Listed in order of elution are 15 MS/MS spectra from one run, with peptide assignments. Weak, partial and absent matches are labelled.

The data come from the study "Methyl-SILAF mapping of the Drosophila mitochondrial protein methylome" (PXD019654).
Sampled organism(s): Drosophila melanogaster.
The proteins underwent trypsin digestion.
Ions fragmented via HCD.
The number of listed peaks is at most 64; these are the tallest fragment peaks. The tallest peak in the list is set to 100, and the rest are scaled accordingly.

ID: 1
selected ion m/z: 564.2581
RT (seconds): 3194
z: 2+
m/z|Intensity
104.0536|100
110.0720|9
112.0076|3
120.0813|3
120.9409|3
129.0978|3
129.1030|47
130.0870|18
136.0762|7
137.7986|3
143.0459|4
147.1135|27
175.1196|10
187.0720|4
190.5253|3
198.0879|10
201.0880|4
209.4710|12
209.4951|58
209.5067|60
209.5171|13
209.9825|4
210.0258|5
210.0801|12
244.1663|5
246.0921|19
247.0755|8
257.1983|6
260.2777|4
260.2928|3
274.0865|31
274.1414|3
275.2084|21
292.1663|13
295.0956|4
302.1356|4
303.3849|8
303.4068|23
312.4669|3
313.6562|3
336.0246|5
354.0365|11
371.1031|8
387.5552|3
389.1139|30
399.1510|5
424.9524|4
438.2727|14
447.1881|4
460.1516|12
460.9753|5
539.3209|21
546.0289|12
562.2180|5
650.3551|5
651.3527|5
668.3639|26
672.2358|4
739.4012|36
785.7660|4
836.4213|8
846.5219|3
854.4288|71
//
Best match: [+27.9949]-GGMDAETYKK (90%)
PTMs: formylation on the N-terminus
Mass error: +4.6 ppm
Observed mass: 1126.502 Da
Residues whose order the peaks leave open: G1-G2
Ions assigned: 104.0536 = imm M | 129.1030 = y1-H2O | 130.0870 = y1-NH3 | 136.0762 = imm Y | 143.0459 = b2 | 147.1135 = y1 | 187.0720 = int DA | 201.0880 = int AE | 246.0921 = a3 | 247.0755 = int MD | 257.1983 = y2-H2O | 274.0865 = b3 | 275.2084 = y2 | 292.1663 = int YK | 302.1356 = int AET | 371.1031 = b4-H2O | 389.1139 = b4 | 438.2727 = y3 | 460.1516 = b5 | 539.3209 = y4 | 650.3551 = y5-H2O | 668.3639 = y5 | 672.2358 = b7-H2O | 739.4012 = y6 | 836.4213 = y7-H2O | 854.4288 = y7

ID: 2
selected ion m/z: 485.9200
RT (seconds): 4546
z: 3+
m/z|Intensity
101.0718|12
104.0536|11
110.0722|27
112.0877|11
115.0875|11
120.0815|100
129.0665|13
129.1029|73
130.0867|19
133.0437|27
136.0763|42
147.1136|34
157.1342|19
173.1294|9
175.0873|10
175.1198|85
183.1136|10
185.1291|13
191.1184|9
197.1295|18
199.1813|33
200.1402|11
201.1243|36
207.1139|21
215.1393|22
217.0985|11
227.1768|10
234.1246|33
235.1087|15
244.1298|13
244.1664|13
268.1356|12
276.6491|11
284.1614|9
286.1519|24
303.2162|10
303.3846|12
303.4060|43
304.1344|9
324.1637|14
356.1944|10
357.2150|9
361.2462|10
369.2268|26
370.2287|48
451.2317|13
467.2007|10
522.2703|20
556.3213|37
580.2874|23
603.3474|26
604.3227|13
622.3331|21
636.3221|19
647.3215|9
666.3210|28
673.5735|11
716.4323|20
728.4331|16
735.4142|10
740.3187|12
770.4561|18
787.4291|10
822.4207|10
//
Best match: GAHSNLC[+57.0215]INQLTK (99%)
PTMs: carbamidomethylation on C7
Mass error: +5.6 ppm
Observed mass: 1454.738 Da
Residues whose order the peaks leave open: G1-A2, H3-N5, N9-Q10, L11-T12
Ions assigned: 101.0718 = a2 | 110.0722 = imm H | 129.0665 = b2 | 129.1029 = y1-H2O | 130.0867 = y1-NH3 | 133.0437 = imm C(cam) | 147.1136 = y1 | 361.2462 = y3 | 467.2007 = b5 | 580.2874 = b6 | 603.3474 = y5 | 716.4323 = y6 | 740.3187 = b7

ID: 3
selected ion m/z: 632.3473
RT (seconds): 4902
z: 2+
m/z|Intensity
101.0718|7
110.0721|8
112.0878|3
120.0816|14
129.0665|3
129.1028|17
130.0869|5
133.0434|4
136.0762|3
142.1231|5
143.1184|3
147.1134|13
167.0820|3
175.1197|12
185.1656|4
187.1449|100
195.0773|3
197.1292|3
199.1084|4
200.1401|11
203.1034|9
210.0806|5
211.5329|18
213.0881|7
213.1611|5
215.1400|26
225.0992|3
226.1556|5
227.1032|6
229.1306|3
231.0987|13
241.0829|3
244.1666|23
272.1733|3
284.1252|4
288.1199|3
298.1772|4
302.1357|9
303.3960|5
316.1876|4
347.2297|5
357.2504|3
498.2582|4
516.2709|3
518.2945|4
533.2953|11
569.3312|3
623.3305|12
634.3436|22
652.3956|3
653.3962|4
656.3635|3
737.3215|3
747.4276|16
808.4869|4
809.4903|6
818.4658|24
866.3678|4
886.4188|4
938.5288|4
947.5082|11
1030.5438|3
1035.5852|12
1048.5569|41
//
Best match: TITEAITGETVK via the M+1 peak (99%)
PTMs: none
Observed mass: 1262.680 Da (M+1 peak)
Residues whose order the peaks leave open: T1-I2, G8-E9, T10-V11
Ions assigned: 129.1028 = y1-H2O | 130.0869 = y1-NH3 | 147.1134 = y1 | 187.1449 = a2 | 197.1292 = b2-H2O | 203.1034 = int TE-CO | 213.0881 = int TE-H2O | 215.1400 = b2 | 231.0987 = int TE | 284.1252 = int TEA-H2O | 288.1199 = int TGE | 298.1772 = b3-H2O | 302.1357 = int TEA | 316.1876 = b3 | 347.2297 = y3 | 498.2582 = b5-H2O | 516.2709 = b5 | 533.2953 = y5 | 623.3305 = prec-NH3^2 | 634.3436 = y6 | 747.4276 = y7 | 818.4658 = y8 | 947.5082 = y9 | 1030.5438 = y10-H2O | 1048.5569 = y10

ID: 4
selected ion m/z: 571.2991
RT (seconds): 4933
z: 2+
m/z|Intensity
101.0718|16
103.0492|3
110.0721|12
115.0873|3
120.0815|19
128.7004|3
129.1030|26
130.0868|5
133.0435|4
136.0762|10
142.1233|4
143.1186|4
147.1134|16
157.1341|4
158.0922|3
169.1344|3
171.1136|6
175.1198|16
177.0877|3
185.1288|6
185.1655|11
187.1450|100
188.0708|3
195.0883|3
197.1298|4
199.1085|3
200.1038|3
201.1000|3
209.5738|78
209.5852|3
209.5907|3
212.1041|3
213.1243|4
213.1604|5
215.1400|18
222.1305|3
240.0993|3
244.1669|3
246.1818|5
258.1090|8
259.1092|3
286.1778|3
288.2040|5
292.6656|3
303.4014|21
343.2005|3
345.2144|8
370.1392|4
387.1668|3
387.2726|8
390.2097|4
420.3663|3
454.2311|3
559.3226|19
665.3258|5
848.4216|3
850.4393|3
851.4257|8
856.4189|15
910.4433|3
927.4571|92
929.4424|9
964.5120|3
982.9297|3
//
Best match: TLAD[-18.0106]AEGDVLR (70%); else TLADAE[-18.0106]GDVLR (20%)
Same sequence; the site is what is uncertain.
Observed mass: 1140.584 Da
Ions assigned (first sequence): 157.1341 = int LA-CO | 158.0922 = y1-NH3 | 175.1198 = y1 | 185.1288 = int LA | 185.1655 = int VL-CO | 187.1450 = a2 | 197.1298 = b2-H2O | 213.1604 = int VL | 215.1400 = b2 | 240.0993 = int AD[-18.0106]A | 258.1090 = int AEG | 286.1778 = b3 | 288.2040 = y2 | 387.2726 = y3 | 454.2311 = b5 | 559.3226 = y5 | 856.4189 = y8 | 927.4571 = y9

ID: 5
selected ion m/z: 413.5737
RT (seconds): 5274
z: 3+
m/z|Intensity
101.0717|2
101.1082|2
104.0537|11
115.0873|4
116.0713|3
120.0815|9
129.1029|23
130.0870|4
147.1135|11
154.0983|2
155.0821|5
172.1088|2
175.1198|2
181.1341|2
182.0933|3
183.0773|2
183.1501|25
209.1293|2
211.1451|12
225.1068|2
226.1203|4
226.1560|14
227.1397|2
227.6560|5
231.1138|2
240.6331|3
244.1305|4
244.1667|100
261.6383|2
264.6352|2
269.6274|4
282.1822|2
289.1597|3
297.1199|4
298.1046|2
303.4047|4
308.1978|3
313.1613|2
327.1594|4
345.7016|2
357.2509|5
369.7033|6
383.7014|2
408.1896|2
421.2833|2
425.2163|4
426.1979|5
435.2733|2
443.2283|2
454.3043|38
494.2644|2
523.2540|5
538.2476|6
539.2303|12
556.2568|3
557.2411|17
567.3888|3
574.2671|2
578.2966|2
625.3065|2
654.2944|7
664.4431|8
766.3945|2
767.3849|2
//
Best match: QADKMPIPLPK via the M+1 peak (99%)
PTMs: none
Observed mass: 1237.699 Da (M+1 peak)
Residues whose order the peaks leave open: Q1-K4
Ions assigned: 101.0717 = a1 | 101.1082 = imm K | 104.0537 = imm M | 129.1029 = y1-H2O | 130.0870 = y1-NH3 | 147.1135 = y1 | 172.1088 = a2 | 182.0933 = b2-H2O | 183.0773 = b2-NH3 | 183.1501 = int PI-CO | 211.1451 = int PI | 226.1560 = y2-H2O | 227.1397 = y2-NH3 | 227.6560 = y4^2 | 244.1305 = int DK | 244.1667 = y2 | 297.1199 = b3-H2O | 298.1046 = b3-NH3 | 308.1978 = int PIP | 327.1594 = b6-H2O^2 | 357.2509 = y3 | 383.7014 = b7-H2O^2 | 421.2833 = int PIPL | 425.2163 = b4-H2O | 426.1979 = b4-NH3 | 443.2283 = b4 | 454.3043 = y4 | 556.2568 = b5-H2O | 557.2411 = b5-NH3 | 567.3888 = y5 | 574.2671 = b5 | 654.2944 = b6-NH3 | 664.4431 = y6 | 766.3945 = b7-H2O | 767.3849 = b7-NH3

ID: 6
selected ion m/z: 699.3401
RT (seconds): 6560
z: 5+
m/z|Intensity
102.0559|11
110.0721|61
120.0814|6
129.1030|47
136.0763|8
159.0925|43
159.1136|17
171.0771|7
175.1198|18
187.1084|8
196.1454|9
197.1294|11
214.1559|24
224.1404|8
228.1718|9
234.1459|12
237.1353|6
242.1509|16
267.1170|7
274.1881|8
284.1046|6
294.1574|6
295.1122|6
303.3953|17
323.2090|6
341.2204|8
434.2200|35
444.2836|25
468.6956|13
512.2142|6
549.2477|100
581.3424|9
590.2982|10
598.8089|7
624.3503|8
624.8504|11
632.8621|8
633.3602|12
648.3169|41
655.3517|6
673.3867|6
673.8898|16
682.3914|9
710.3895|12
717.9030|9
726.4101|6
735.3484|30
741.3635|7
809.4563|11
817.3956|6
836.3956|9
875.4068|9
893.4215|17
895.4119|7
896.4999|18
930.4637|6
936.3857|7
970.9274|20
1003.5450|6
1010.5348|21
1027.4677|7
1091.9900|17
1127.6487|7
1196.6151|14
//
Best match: VGHHSTSDDSTAYRPAEEIEIWNSVEHPISK via the M+1 peak (90%)
PTMs: none
Observed mass: 3491.664 Da (M+1 peak)
Residues whose order the peaks leave open: V1-H3, H4-D9, T11-E18, N23-S24, P28-I29, S30-K31
Ions assigned: 102.0559 = imm E | 110.0721 = imm H | 129.1030 = a2 | 136.0763 = imm Y | 159.0925 = imm W | 234.1459 = y2 | 294.1574 = b3 | 444.2836 = y4 | 468.6956 = b9^2 | 512.2142 = b10^2 | 581.3424 = y5 | 590.2982 = y10-NH3^2 | 598.8089 = y10^2 | 655.3517 = y11^2 | 710.3895 = y6 | 809.4563 = y7 | 936.3857 = b9 | 970.9274 = b18^2 | 1010.5348 = y9 | 1027.4677 = b19^2 | 1091.9900 = b20^2 | 1196.6151 = y10

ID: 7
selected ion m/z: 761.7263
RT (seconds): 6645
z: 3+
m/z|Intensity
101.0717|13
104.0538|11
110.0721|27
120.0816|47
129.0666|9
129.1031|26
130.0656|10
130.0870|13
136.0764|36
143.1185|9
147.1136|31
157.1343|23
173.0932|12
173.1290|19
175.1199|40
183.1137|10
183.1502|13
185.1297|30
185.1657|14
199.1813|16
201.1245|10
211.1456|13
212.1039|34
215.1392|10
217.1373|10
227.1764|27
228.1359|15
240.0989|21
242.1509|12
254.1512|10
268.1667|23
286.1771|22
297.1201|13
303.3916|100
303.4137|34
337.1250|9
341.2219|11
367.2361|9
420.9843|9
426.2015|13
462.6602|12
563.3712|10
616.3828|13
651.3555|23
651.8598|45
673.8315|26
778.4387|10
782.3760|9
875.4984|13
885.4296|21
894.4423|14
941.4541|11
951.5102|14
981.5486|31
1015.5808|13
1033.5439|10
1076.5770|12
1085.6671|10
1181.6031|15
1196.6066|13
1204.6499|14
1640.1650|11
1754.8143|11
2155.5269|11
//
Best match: IATVQPNVDYTEC[+57.0215]VEFLKR via the M+1 peak (90%)
PTMs: carbamidomethylation on C13
Observed mass: 2282.157 Da (M+1 peak)
Residues whose order the peaks leave open: I1-A2, V4-Q5, P6-Y10, T11-E12, C13-E15, F16-K18
Ions assigned: 101.0717 = imm Q | 120.0816 = imm F | 136.0764 = imm Y | 157.1343 = a2 | 175.1199 = y1 | 185.1297 = b2 | 268.1667 = b3-H2O | 286.1771 = b3 | 367.2361 = b4-H2O | 426.2015 = int PNVD | 563.3712 = y4 | 885.4296 = y14^2 | 951.5102 = y7 | 1181.6031 = y9

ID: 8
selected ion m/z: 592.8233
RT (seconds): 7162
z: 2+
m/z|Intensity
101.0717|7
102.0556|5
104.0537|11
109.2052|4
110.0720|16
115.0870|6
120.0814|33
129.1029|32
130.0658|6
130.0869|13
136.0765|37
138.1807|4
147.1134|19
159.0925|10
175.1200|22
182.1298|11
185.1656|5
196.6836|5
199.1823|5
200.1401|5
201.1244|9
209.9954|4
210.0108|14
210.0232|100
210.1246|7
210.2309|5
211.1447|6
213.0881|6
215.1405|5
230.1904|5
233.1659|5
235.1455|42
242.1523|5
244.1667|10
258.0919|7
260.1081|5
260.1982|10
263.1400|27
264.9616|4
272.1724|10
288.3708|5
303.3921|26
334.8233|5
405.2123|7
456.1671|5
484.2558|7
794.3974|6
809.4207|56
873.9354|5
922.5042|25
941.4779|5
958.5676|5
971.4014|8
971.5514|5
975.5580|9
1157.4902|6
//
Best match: YVIPIDAFPK plus a sodium ion in place of a proton (+21.982 Da), site not determined (90%)
Observed mass: 1183.632 Da
Ions assigned: 120.0814 = imm F | 129.1029 = y1-H2O | 130.0869 = y1-NH3 | 136.0765 = imm Y | 147.1134 = y1 | 235.1455 = a2 | 244.1667 = y2 | 263.1400 = b2 | 405.2123 = y7^2 | 809.4207 = y7 | 922.5042 = y8 | 941.4779 = b8

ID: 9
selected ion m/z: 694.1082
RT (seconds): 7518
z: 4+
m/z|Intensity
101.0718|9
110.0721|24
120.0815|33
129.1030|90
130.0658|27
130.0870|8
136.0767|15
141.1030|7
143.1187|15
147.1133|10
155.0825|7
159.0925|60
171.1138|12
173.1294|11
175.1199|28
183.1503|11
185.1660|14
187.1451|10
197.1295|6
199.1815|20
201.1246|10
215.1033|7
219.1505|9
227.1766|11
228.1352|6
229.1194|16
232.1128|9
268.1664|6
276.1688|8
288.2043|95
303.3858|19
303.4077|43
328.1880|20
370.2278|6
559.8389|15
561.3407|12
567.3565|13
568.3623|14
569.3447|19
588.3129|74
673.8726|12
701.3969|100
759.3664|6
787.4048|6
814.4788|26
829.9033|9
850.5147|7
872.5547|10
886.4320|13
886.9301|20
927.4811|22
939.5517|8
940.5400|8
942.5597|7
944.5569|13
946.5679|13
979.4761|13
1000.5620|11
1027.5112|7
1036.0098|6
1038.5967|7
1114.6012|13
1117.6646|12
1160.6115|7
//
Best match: KTIDNDKWENYHLNWLLGQDIR via the M+2 peak (85%)
PTMs: none
Observed mass: 2772.404 Da (M+2 peak)
Residues whose order the peaks leave open: K1-L13, G18-D20
Ions assigned: 101.0718 = imm Q | 110.0721 = imm H | 136.0767 = imm Y | 143.1187 = int LG-CO | 159.0925 = imm W | 171.1138 = int LG | 175.1199 = y1 | 199.1815 = int LL-CO | 201.1246 = int ID-CO | 227.1766 = int LL | 228.1352 = int LN | 229.1194 = int ID | 288.2043 = y2 | 588.3129 = y5 | 673.8726 = y11-H2O^2 | 701.3969 = y6 | 814.4788 = y7 | 886.4320 = b14^2 | 886.9301 = b14^2 13C | 979.4761 = b15^2 | 1000.5620 = y8 | 1036.0098 = b16^2 | 1114.6012 = y9

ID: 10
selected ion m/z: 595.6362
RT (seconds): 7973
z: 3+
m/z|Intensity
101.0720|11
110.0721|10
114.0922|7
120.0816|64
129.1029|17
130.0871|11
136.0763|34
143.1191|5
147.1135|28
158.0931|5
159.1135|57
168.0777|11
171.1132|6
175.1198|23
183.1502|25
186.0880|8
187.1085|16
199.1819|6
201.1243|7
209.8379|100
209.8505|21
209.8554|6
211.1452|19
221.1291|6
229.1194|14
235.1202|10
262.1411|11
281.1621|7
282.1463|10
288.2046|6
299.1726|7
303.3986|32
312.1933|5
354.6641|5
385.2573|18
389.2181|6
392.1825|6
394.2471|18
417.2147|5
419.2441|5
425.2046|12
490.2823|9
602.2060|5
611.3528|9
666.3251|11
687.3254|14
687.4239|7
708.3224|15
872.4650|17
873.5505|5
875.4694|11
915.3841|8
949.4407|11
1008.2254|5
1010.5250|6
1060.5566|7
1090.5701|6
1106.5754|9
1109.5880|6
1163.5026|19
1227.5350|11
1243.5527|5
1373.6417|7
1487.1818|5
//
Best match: not identified
Observed mass: 1783.887 Da

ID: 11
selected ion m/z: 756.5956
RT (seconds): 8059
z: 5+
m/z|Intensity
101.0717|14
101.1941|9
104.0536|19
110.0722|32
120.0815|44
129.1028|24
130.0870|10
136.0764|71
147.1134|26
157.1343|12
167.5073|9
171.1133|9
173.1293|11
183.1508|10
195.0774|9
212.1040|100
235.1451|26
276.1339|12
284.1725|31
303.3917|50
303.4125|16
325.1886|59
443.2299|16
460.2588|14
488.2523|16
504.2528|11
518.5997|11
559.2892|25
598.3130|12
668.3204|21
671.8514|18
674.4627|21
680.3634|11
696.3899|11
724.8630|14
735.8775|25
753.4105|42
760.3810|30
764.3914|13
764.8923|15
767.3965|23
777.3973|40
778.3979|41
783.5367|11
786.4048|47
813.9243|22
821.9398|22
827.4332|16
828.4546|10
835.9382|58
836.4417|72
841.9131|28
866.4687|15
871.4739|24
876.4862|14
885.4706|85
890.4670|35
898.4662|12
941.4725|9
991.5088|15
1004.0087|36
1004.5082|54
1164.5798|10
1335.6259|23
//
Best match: DDRGRIPVNATFQTVVPNIYAIGDC[+57.0215]IHGPMLAHK via the M+3 peak (65%); else DDRGRIPVNATFQTVVPN[+0.9840]IYAIGDC[+57.0215]IHGPMLAHK via the M+2 peak (25%)
The extra dalton could be deamidation or an isotope peak.
Observed mass: 3777.942 Da (M+3 peak)
Ions assigned (first sequence): 101.0717 = imm Q | 104.0536 = imm M | 110.0722 = imm H | 120.0815 = imm F | 129.1028 = y1-H2O | 130.0870 = y1-NH3 | 136.0764 = imm Y | 147.1134 = y1 | 171.1133 = int IG | 212.1040 = int PN | 276.1339 = int FQ | 284.1725 = y2 | 325.1886 = int PNI | 488.2523 = int PNIY | 559.2892 = int PNIYA | 598.3130 = b11^2 | 668.3204 = y12^2 | 671.8514 = b12^2 | 696.3899 = y6 | 724.8630 = y13^2 | 735.8775 = b13^2 | 753.4105 = y7 | 760.3810 = y14^2 | 777.3973 = b14-H2O^2 | 786.4048 = b14^2 | 835.9382 = b15^2 | 836.4417 = b15^2 13C | 841.9131 = y15^2 | 885.4706 = b16^2 | 890.4670 = y8 | 1004.0087 = y18^2 | 1004.5082 = y18^2 13C | 1335.6259 = y12

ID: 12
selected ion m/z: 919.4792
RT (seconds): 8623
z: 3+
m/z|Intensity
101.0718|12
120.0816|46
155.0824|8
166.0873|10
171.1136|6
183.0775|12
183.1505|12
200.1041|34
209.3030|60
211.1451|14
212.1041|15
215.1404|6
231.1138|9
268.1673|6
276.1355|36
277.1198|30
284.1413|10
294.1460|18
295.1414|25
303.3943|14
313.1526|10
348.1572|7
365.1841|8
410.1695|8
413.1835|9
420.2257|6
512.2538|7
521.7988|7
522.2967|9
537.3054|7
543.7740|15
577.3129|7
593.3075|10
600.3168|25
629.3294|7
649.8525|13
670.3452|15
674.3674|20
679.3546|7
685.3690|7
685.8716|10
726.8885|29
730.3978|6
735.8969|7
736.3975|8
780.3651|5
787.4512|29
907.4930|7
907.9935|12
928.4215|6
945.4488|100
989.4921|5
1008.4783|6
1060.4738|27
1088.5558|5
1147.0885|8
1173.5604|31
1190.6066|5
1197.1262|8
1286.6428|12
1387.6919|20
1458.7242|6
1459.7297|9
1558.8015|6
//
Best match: IPGPSVVHPWEVATLIDPNTFVAQF and a sodium ion in place of a proton (+21.982 Da), position not fixed by the fragments (90%)
Observed mass: 2755.416 Da
Ions assigned: 101.0718 = imm Q | 120.0816 = imm F | 166.0873 = y1 | 183.1505 = a2 | 211.1451 = b2 | 268.1673 = b3 | 276.1355 = y2-H2O | 277.1198 = y2-NH3 | 294.1460 = y2 | 295.1414 = int PNT-H2O | 313.1526 = int PNT | 348.1572 = y3-NH3 | 365.1841 = y3 | 413.1835 = int PWE | 512.2538 = int PWEV | 537.3054 = int PGPSVV | 600.3168 = b11^2 | 649.8525 = b12^2 | 685.3690 = b13^2 | 685.8716 = b13^2 13C | 726.8885 = b14-H2O^2 | 735.8969 = b14^2 | 736.3975 = b14^2 13C | 787.4512 = b8 | 1060.4738 = y9 | 1147.0885 = b21^2 | 1173.5604 = y10 | 1286.6428 = y11 | 1387.6919 = y12 | 1458.7242 = y13 | 1459.7297 = y13 13C

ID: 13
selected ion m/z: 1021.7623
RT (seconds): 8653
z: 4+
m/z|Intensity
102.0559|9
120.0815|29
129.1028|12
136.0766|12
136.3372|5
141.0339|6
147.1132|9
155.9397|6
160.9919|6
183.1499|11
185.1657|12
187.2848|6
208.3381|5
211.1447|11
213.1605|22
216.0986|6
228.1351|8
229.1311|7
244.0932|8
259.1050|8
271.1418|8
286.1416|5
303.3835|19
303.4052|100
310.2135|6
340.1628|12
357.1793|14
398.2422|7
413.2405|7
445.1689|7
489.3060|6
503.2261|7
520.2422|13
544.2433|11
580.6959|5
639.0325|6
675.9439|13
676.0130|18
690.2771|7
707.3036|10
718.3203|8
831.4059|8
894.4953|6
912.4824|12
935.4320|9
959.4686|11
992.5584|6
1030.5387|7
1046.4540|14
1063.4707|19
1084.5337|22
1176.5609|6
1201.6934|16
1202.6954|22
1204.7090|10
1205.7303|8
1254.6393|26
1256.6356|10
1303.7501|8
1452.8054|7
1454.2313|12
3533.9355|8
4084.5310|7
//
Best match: SGNADVYLNEIPGGQYTNLQFQAFSLGLGDFFEDVKK via the M+2 peak (55%); else SGNADVYLNEIPGGQYTN[+0.9840]LQFQAFSLGLGDFFEDVKK via the M+1 peak (20%); else SGNADVYLNEIPGGQYTNLQFQ[+0.9840]AFSLGLGDFFEDVKK via the M+1 peak (5%); else SGNADVYLNEIPGGQ[+0.9840]YTNLQFQAFSLGLGDFFEDVKK via the M+1 peak (5%)
The extra dalton could be deamidation or an isotope peak.
Observed mass: 4083.020 Da (M+2 peak)
Ions assigned (first sequence): 102.0559 = imm E | 120.0815 = imm F | 129.1028 = y1-H2O | 136.0766 = imm Y | 147.1132 = y1 | 228.1351 = int GLG | 259.1050 = b3 | 286.1416 = int ADV | 340.1628 = int PGGQ | 357.1793 = int LNE | 445.1689 = b5 | 489.3060 = y4 | 503.2261 = int PGGQY | 520.2422 = int YLNE | 544.2433 = b6 | 690.2771 = b7-NH3 | 707.3036 = b7 | 912.4824 = y7 | 1046.4540 = b10-NH3 | 1063.4707 = b10 | 1084.5337 = y9 | 1176.5609 = b11 | 1254.6393 = y11

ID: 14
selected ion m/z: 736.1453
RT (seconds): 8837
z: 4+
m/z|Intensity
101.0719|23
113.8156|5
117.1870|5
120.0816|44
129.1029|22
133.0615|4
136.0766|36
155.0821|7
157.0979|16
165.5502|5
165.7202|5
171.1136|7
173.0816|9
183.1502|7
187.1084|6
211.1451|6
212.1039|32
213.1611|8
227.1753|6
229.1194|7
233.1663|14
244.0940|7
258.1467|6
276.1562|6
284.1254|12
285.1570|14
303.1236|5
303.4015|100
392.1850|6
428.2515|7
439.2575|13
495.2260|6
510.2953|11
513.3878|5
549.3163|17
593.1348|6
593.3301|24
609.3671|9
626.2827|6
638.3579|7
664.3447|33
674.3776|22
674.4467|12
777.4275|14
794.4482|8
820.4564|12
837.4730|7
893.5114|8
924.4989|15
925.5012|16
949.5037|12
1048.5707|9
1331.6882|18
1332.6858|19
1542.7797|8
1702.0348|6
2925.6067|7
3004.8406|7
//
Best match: GVQPLLDAVLDYLPNPGEVENLGFIEK via the M+2 peak (90%)
PTMs: none
Observed mass: 2940.552 Da (M+2 peak)
Residues whose order the peaks leave open: G1-V2, P4-A8, L10-L13, P14-N15, P16-E18, N21-L22, G23-I25, E26-K27
Ions assigned: 101.0719 = imm Q | 120.0816 = imm F | 129.1029 = a2 | 136.0766 = imm Y | 157.0979 = b2 | 258.1467 = y2-H2O | 276.1562 = y2 | 284.1254 = int PGE | 285.1570 = b3 | 392.1850 = int LDY | 439.2575 = int PLLD | 510.2953 = int PLLDA | 593.3301 = y5 | 609.3671 = int PLLDAV | 626.2827 = int PGEVEN | 794.4482 = b8 | 820.4564 = y7 | 893.5114 = b9 | 949.5037 = y8 | 1048.5707 = y9 | 1331.6882 = y12 | 1332.6858 = y12 13C | 1542.7797 = y14

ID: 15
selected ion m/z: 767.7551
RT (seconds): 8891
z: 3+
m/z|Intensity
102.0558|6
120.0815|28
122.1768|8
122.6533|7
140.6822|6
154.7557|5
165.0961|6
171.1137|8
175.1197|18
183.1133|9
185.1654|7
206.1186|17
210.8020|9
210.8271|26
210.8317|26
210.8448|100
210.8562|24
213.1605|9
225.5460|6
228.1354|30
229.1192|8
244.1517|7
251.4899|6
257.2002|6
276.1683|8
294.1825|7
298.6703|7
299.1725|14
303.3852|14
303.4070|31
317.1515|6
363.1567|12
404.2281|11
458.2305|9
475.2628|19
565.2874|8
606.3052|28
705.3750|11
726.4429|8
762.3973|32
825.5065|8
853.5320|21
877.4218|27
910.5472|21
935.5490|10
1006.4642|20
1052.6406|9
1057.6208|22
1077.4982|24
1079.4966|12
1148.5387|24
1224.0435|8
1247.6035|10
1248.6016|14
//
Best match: GAVATDIIVLVVAAEDGVMAQTR via the M+2 peak (99%)
PTMs: none
Observed mass: 2300.243 Da (M+2 peak)
Residues whose order the peaks leave open: G1-V3, T5-V11
Ions assigned: 102.0558 = imm E | 175.1197 = y1 | 228.1354 = b3 | 276.1683 = y2 | 299.1725 = b4 | 404.2281 = y3 | 475.2628 = y4 | 606.3052 = y5 | 705.3750 = y6 | 762.3973 = y7 | 877.4218 = y8 | 935.5490 = b10-H2O | 1006.4642 = y9 | 1052.6406 = b11 | 1077.4982 = y10 | 1148.5387 = y11 | 1247.6035 = y12 | 1248.6016 = y12 13C